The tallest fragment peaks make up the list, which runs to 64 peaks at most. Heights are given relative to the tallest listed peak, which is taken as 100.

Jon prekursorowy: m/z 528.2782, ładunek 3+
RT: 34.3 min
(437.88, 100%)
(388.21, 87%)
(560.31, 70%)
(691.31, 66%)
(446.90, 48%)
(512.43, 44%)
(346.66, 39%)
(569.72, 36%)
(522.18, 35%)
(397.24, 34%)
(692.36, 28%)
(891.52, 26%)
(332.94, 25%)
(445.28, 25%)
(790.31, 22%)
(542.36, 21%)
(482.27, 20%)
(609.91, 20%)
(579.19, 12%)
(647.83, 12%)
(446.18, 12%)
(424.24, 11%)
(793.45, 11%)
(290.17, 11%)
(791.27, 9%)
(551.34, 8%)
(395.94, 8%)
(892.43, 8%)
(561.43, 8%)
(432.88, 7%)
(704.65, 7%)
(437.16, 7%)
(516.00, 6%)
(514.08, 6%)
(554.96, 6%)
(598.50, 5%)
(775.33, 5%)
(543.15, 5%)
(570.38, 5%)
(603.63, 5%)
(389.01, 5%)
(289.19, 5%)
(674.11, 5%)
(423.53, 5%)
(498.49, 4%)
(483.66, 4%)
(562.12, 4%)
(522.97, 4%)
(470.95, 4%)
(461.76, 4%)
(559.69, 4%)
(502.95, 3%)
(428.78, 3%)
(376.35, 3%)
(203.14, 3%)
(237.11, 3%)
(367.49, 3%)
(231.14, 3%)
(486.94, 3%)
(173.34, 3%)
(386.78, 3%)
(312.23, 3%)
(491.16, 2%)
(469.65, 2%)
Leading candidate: (+229.16)-HDPLTVMDGVNR, 0.99
Modifications: a TMT 6/10/11-plex tag on the N-terminus | Order not fixed by the main ion series: H1-D2, N11-R12
Peaks accounted for:
(437.88, 100%) b6-18^2 or y8-17^2
(388.21, 87%) y3
(560.31, 70%) y5
(691.31, 66%) y6
(446.90, 48%) b6^2
(512.43, 44%) b7^2
(346.66, 39%) y6^2 or b4^2
(569.72, 36%) b8^2
(522.18, 35%) parent-18^3
(397.24, 34%) b5^2
(692.36, 28%) n/a
(891.52, 26%) y8
(332.94, 25%) n/a
(445.28, 25%) y4
(790.31, 22%) y7
(542.36, 21%) y10-18^2 or y5-18
(482.27, 20%) b2
(609.91, 20%) n/a
(579.19, 12%) b3
(647.83, 12%) b10^2
(446.18, 12%) n/a
(424.24, 11%) n/a
(793.45, 11%) b5
(290.17, 11%) b3^2
(791.27, 9%) y7+i
(551.34, 8%) a3 or y10^2
(395.94, 8%) y7^2
(892.43, 8%) n/a
(561.43, 8%) y5+i
(432.88, 7%) n/a
(704.65, 7%) n/a
(437.16, 7%) n/a
(516.00, 6%) n/a
(514.08, 6%) n/a
(554.96, 6%) n/a
(598.50, 5%) b9^2
(775.33, 5%) n/a
(543.15, 5%) n/a
(570.38, 5%) n/a
(603.63, 5%) n/a
(389.01, 5%) y3+i
(289.19, 5%) y2
(674.11, 5%) n/a
(423.53, 5%) n/a
(498.49, 4%) n/a
(483.66, 4%) n/a
(562.12, 4%) n/a
(522.97, 4%) n/a
(470.95, 4%) n/a
(461.76, 4%) n/a
(559.69, 4%) n/a
(502.95, 3%) y9^2
(428.78, 3%) n/a
(376.35, 3%) n/a
(203.14, 3%) n/a
(237.11, 3%) n/a
(367.49, 3%) n/a
(231.14, 3%) n/a
(486.94, 3%) n/a
(173.34, 3%) n/a
(386.78, 3%) n/a
(312.23, 3%) n/a
(491.16, 2%) n/a
(469.65, 2%) n/a

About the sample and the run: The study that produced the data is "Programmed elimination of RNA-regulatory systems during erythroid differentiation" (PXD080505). The study's record names Homo sapiens and Mus musculus. The protein sample was treated with trypsin for digestion. Precursor fragmentation: CID. MS2 resolution: low (0.5 m/z tolerance).